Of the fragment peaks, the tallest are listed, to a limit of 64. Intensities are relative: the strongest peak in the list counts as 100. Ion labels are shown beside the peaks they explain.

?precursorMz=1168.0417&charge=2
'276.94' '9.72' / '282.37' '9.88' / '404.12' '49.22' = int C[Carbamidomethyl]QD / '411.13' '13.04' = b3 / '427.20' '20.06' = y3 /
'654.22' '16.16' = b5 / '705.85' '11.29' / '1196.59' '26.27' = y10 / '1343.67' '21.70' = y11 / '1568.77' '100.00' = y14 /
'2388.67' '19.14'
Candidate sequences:
* SYC[Carbamidomethyl]QDIPGAFPYPIIADHDR (confidence 0.90)
Chemical formula: C105H151N27O32S; Intensity explained: 83%; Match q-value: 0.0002; Organism: Apis mellifera; Precursor neutral mass: 2334.069 Da

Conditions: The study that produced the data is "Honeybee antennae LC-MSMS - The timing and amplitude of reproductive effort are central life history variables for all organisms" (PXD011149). The specimen is from Apis mellifera. Protease used: trypsin. The instrument used was Q Exactive.